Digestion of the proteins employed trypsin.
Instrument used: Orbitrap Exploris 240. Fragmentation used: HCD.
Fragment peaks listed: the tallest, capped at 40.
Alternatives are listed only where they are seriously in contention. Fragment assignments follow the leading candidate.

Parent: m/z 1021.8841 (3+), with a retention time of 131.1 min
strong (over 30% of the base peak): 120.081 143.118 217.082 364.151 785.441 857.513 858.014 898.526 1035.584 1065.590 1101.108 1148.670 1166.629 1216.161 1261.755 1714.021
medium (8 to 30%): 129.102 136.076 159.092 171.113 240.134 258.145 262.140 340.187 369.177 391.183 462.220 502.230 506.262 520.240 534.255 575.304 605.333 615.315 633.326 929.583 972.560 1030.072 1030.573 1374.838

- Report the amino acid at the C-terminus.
  Lysine, symbol K.

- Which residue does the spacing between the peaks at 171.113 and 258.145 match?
  Peak-to-peak difference 87.032; matches serine (S), residue mass 87.032.

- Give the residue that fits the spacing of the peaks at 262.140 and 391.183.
  gap=129.043; residue=glutamate (E); residue mass=129.043

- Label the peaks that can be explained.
  262.140 is y2 +DK, 391.183 is y3 +E, 462.220 is y4 +A, 575.304 is y5 +L, 785.441 is y7 +PL, 898.526 is y8 +L, 1035.584 is y9 +H, 1148.670 is y10 +L, 1261.755 is y11 +L, 1374.838 is y12 +I, 1714.021 is y15 +PLE, 857.513 is y15++, 972.560 is y17++ +TE, 1030.072 is y18++ +D, 1065.590 is y19++ +A, 1101.108 is y20++ +A, 1166.629 is y21++ +M, 1216.161 is y22++ +V, 171.113 is b2 +GI, 258.145 is b3 +S, 534.255 is b5 +EF, 633.326 is b6 +V, 129.102 is y1-H2O, 240.134 is b3-H2O, 369.177 is b4-H2O, 615.315 is b6-H2O, 143.118 is a2, 506.262 is a5, 605.333 is a6, 217.082 is internal SE, 340.187 is internal EPL, 364.151 is internal SEF, 120.081 is imm. F, 858.014 is y15++ isotope, 1030.573 is y18++ isotope

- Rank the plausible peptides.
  {"GISEFVVMAADTEPLEILLHLPLLAEDK": "high"}

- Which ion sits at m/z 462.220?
  For m/z 462.220, the assignment is y4: the last 4 residues (AEDK), charge 1+.

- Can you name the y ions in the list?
  y2, y3, y4, y5, y7, y8, y9, y10, y11, y12, y15, y17, y18, y19, y20, y21 and y22.

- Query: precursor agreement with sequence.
  By calculation the m/z is 1021.8823, which means an error of +1.8 ppm.

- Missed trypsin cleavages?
  Zero missed sites.